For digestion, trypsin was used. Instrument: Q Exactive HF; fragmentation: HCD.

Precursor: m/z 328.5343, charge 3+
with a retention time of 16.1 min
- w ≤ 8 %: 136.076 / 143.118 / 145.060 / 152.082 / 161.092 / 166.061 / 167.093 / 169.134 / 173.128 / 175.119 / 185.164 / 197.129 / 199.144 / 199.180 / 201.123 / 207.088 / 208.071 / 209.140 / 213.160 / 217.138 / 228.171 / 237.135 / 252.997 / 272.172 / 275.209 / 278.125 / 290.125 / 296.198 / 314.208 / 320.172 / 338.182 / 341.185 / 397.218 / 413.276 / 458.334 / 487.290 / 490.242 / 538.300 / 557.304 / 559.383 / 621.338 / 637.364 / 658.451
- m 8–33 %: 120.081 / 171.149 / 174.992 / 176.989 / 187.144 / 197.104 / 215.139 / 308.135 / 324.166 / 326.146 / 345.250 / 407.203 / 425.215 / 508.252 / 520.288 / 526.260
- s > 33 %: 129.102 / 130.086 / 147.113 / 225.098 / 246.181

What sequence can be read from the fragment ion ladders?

The precursor appears at m/z 328.5343 with charge 3+; its neutral mass is 982.581 Da.

y series, read from the C-terminus, beginning at water plus a proton (19.018):
y1 147.113: +128.095 = K
y2 246.181: +99.068 = V
y3 345.250: +99.069 = V
y4 458.334: +113.084 = L/I
y5 559.383: +101.049 = T
y6 658.451: +99.068 = V
The whole peptide (MH+) lies 325.14 above the last y ion, matching a gap that this step does not resolve

The b series goes from the N-terminus, and its starting value is a proton (1.007):
b 326.146: +325.139 = a gap that this step does not resolve
b 425.215: +99.069 = V
b 526.260: +101.045 = T

So far the sequence reads {325.139}VTLVVK, with masses in place of the unread parts. Leu and Ile weigh the same, so both are written L.

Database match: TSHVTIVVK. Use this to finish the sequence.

325.139: TSH, 325.139 by calculation
Calculated mass 982.581 Da; observed 982.581 Da.

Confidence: near certain, 99%
Annotated peaks: 147.113: y1 | 129.102: y1-H2O | 130.086: y1-NH3 | 246.181: y2 | 225.098: internal-SH | 345.250: y3 | 171.149: internal-VV-CO | 326.146: b3 | 425.215: b4 | 308.135: b3-H2O | 508.252: b5-H2O | 324.166: internal-SHV | 407.203: b4-H2O | 197.104: internal-SH-CO | 526.260: b5 | 187.144: internal-TI-CO | 215.139: internal-TI | 199.144: internal-VV | 213.160: internal-IV | 237.135: internal-HV | 658.451: y6 | 185.164: internal-IV-CO | 228.171: y2-H2O | 314.208: internal-VTI | 458.334: y4 | 559.383: y5 | 296.198: internal-VTI-H2O | 201.123: internal-VT | 397.218: a4 | 209.140: internal-HV-CO | 173.128: y3^2 | 413.276: internal-VTIV | 621.338: b6-H2O | 197.129: internal-TI-H2O | 161.092: a2 | 338.182: internal-HVT | 207.088: internal-SH-H2O | 320.172: internal-HVT-H2O